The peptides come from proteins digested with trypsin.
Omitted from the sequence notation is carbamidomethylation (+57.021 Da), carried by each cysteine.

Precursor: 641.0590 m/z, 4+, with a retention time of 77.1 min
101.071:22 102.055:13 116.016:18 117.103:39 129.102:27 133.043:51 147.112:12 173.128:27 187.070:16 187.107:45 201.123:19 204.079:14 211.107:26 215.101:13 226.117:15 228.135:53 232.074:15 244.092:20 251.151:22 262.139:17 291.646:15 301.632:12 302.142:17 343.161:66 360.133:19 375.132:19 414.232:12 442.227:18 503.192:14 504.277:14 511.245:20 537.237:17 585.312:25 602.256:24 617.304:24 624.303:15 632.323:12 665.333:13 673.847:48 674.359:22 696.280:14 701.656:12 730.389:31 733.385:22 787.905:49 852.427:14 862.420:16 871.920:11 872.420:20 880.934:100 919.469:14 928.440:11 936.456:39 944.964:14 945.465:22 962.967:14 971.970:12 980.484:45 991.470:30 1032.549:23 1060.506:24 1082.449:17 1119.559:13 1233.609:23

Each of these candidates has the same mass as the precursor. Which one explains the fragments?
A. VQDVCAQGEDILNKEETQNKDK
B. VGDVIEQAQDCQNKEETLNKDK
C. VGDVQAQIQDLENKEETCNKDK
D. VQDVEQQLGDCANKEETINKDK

The answer is A, VQDVCAQGEDILNKEETQNKDK. The b and y ion matches total 21 for A, 4 for B, 3 for C and 7 for D.

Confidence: 0.99
Peak assignments: imm. Q = 101.071, imm. E = 102.055, y(1)-H2O = 129.102, imm. C(cam) = 133.043, y(1) = 147.112, internal GE = 187.070, y(3)-NH3++ = 187.107, internal CA-CO = 204.079, b(2)-NH3 = 211.107, internal DV = 215.101, b(2) = 228.135, internal CA = 232.074, internal QD = 244.092, y(2) = 262.139, b(3) = 343.161, internal CAQ = 360.133, internal DVC = 375.132, a(4) = 414.232, b(4) = 442.227, internal QDVC = 503.192, y(4) = 504.277, b(5) = 602.256, y(10)++ = 617.304, y(11)-NH3++ = 665.333, y(11)++ = 673.847, y(12)++ = 730.389, y(6) = 733.385, y(13)++ = 787.905, y(14)++ = 852.427, y(7) = 862.420, y(15)-H2O++ = 871.920, y(15)-NH3++ = 872.420, y(15)++ = 880.934, y(16)-NH3++ = 936.456, y(16)++ = 944.964, y(16)++ isotope = 945.465, y(17)-NH3++ = 971.970, y(17)++ = 980.484, y(8) = 991.470, y(18)++ = 1060.506, y(9) = 1119.559, y(10) = 1233.609